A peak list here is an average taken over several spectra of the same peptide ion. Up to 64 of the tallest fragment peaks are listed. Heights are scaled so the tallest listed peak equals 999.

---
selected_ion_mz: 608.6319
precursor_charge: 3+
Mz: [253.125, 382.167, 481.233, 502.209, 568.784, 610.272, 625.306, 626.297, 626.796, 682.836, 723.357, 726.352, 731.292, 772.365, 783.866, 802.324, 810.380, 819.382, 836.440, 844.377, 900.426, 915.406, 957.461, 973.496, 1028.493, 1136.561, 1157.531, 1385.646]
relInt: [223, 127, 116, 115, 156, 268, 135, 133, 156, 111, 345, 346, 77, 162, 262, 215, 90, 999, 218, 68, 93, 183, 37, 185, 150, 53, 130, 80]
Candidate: SVADSIDYHIIEVEPH
Estimated confidence: very strong, 99%
Modified residues: none
Theoretical neutral mass: 1822.8737 Da
Share of listed intensity explained: 72%
Bonds covered: 13 of 15
Matched peaks: y(2) 253.125 | y(3) 382.167 | y(4) 481.233 | y(9)++ 568.784 | y(5) 610.272 | y(10)++ 626.297 | y(10)++ isotope 626.796 | y(11)++ 682.836 | y(6) 723.357 | y(12)++ 726.352 | y(13)++ 783.866 | y(14)-H2O++ 810.380 | y(14)++ 819.382 | y(7) 836.440 | y(8) 973.496 | y(9) 1136.561

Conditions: Sample species: Zea mays. Precursor fragmentation: CID.